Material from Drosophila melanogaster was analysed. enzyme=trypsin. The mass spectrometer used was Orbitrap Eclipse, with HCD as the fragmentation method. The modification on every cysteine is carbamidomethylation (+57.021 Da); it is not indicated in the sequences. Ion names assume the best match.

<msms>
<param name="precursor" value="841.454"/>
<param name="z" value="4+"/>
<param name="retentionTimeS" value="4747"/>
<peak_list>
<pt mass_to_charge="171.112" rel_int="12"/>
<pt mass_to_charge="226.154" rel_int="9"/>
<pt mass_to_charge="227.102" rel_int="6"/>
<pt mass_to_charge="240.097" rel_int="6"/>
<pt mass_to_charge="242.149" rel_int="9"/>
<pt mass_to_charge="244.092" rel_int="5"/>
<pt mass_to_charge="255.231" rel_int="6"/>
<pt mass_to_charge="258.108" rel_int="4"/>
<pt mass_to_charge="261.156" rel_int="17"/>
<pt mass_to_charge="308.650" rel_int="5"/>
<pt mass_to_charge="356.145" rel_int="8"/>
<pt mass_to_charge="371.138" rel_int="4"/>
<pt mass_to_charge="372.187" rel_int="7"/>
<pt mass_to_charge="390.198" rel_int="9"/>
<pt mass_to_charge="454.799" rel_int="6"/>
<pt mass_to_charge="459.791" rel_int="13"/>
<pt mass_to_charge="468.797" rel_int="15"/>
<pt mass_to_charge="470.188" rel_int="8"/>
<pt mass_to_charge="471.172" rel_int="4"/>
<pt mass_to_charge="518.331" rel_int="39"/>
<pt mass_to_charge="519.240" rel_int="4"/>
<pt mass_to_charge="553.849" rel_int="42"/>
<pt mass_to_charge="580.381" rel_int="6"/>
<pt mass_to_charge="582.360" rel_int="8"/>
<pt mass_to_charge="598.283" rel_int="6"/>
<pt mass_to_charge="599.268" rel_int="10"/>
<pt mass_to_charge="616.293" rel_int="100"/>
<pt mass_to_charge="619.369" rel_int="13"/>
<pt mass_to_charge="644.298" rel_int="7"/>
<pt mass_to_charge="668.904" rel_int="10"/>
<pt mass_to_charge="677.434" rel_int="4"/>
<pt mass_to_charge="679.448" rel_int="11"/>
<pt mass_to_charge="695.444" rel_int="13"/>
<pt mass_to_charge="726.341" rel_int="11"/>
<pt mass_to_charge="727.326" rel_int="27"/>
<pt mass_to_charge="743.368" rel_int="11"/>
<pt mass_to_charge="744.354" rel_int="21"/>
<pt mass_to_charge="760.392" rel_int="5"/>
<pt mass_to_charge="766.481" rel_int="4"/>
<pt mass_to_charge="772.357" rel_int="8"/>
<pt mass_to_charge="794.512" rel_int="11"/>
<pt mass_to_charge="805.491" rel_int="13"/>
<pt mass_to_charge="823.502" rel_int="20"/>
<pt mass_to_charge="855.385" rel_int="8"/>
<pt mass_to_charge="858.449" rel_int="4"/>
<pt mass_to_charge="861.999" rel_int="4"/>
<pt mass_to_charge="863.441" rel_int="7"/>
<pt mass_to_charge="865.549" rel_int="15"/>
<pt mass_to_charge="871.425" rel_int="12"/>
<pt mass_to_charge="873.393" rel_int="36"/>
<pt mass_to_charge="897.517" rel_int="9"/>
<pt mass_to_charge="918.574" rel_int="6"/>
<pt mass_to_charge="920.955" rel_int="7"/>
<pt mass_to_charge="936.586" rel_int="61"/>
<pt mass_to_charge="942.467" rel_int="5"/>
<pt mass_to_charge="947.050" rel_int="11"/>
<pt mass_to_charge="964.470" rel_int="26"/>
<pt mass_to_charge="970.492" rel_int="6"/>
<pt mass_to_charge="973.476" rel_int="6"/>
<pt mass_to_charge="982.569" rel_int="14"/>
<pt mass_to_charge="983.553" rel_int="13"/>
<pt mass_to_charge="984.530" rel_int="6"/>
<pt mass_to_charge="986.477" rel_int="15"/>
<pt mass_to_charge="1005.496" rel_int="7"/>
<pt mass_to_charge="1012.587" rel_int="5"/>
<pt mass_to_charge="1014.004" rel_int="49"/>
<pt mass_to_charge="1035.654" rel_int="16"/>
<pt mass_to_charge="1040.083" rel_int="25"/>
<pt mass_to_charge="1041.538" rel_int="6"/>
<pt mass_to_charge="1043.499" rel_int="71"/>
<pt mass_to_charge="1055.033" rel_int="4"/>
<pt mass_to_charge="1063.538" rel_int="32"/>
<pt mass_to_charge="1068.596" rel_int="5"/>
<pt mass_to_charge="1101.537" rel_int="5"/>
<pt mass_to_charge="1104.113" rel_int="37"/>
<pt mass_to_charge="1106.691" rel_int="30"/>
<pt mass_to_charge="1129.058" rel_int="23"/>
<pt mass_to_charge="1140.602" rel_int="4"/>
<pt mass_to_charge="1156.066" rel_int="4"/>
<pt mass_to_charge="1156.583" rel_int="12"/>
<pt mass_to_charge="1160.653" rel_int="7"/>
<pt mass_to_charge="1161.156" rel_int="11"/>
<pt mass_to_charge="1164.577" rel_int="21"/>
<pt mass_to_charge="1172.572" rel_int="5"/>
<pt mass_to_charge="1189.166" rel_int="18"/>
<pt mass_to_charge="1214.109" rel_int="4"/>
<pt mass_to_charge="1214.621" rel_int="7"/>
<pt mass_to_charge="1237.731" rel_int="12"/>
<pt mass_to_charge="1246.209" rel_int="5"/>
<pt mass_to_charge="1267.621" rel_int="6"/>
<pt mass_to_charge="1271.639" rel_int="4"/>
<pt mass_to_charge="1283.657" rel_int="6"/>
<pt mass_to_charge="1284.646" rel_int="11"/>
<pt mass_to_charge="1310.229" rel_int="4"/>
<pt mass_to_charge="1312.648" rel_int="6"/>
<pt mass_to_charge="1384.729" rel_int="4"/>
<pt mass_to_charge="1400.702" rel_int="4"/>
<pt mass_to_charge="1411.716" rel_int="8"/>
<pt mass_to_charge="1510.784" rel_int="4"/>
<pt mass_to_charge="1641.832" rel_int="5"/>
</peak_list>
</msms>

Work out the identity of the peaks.
b2	171.11
internal PK	226.15
internal PE	227.10
internal EQ-18	240.10
b3	242.15
internal DQ	244.09
internal EQ	258.11
y2	261.16
y5(2+)	308.65
internal PEE	356.15
y3-18	372.19
y3	390.20
b10-18(2+)	459.79
b10(2+)	468.80
internal PEEN	470.19
b11(2+)	518.33
y4	519.24
b12(2+)	553.85
b6	580.38
internal PKLVGS	582.36
y5-18	598.28
y5-17	599.27
y5	616.29
b13(2+)	619.37
b14(2+)	668.90
b7	679.45
y6-18	726.34
y6-17	727.33
y6	744.35
b9-18	805.49
b9	823.50
y7-18	855.39
y15(2+)	863.44
y7	873.39
b18(2+)	897.52
b10-18	918.57
y16(2+)	920.96
b10	936.59
b19(2+)	947.05
y17(2+)	964.47
b20(2+)	982.57
y8	986.48
y18-17(2+)	1005.50
y18(2+)	1014.00
b11	1035.65
b21(2+)	1040.08
y9	1043.50
y19-17(2+)	1055.03
y19(2+)	1063.54
b22(2+)	1104.11
b12	1106.69
y20(2+)	1129.06
y21-17(2+)	1156.07
y10	1156.58
b23(2+)	1160.65
b23(2+) 13C	1161.16
y21(2+)	1164.58
b24(2+)	1189.17
y22(2+)	1214.11
y22(2+) 13C	1214.62
b13	1237.73
y11-17	1267.62
y11	1284.65
b26(2+)	1310.23

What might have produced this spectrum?
GLAPKLVGSLVAMVVSDRVADQLGLEQPEENK (confidence 0.99)

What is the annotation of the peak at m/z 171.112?
Identity of m/z 171.112: b2 - the first 2 residues (GL), charge 1+.

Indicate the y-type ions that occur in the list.
y2, y3, y4, y5, y6, y7, y8, y9, y10, y11, y15, y16, y17, y18, y19, y20, y21 and y22.

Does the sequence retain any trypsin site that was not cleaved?
Yes; the enzyme missed 2, after K5 and R18.